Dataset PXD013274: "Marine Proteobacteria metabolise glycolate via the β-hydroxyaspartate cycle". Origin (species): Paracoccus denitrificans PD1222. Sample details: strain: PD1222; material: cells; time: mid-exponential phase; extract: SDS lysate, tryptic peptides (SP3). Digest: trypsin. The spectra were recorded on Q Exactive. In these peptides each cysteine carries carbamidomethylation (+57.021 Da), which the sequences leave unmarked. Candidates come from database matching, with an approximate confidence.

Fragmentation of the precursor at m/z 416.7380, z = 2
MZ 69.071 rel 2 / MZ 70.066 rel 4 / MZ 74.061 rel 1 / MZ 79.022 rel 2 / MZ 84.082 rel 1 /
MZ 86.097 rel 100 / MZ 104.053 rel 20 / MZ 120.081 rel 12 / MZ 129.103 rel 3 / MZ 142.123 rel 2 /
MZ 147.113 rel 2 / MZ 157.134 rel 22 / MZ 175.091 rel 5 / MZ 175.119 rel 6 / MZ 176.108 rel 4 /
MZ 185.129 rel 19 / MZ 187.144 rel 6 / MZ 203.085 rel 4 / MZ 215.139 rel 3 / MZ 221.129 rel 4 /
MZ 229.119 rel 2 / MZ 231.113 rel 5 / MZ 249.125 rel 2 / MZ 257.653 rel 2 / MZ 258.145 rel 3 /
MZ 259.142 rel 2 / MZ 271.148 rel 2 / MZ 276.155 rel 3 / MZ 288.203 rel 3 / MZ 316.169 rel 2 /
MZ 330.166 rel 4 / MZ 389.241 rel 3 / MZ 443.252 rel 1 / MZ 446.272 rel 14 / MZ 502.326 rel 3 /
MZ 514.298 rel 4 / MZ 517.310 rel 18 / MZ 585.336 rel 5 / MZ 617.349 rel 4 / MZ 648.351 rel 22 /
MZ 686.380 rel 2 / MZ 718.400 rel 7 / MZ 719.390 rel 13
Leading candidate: LAMAGLTR (near certain, 99%)
Elemental formula: C35H65N11O10S | Error: -2.7 ppm | Backbone bonds with an ion: 5 of 7 | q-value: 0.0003 | Measured neutral mass: 831.461 Da
Annotated peaks: imm(T) at 74.061, imm(L/I) at 86.097, imm(M) at 104.053, a2+ at 157.134, internal AM-CO at 175.091, y1+ at 175.119, b2+ at 185.129, internal AM at 203.085, y2-NH3+ at 259.142, b3+ at 316.169, y4+ at 446.272, y5+ at 517.310, y6+ at 648.351, y7+ at 719.390
Likely also present: ITDLLEK [z=2] - y1+ at 147.113, b2+ at 215.139, y2+ at 276.155, b3+ at 330.166, y3+ at 389.241, b4+ at 443.252, y4+ at 502.326, y5+ at 617.349, y6+ at 718.400